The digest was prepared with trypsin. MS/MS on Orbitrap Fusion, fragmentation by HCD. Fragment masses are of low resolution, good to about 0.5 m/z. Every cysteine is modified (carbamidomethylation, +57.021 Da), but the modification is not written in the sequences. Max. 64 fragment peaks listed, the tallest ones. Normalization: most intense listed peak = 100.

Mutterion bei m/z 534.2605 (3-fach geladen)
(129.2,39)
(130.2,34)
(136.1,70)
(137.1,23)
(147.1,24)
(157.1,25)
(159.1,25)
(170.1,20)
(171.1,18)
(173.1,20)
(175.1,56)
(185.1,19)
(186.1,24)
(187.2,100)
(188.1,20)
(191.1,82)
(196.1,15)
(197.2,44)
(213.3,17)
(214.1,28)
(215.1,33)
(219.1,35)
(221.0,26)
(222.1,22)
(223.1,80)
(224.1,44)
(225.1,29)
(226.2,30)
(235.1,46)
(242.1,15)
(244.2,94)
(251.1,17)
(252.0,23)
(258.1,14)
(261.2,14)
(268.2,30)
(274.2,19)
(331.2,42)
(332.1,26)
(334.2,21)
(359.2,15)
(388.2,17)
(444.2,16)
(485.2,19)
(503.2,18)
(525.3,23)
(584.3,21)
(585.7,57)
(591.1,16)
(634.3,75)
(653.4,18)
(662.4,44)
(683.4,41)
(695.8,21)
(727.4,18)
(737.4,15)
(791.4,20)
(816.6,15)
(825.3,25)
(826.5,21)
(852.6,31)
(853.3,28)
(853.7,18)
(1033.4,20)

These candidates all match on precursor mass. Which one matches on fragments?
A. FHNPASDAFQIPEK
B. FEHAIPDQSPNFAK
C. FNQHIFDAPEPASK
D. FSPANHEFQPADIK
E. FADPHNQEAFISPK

Option E.

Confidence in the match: very strong
Ion assignments:
- 129.2: y1-H2O
- 147.1: y1
- 191.1: a2
- 219.1: b2
- 226.2: y2-H2O
- 244.2: y2
- 331.2: y3
- 334.2: b3
- 444.2: y4
- 585.7: y10++
- 634.3: y11++
- 662.4: y6
- 727.4: y13++
- 791.4: y7
- 1033.4: y9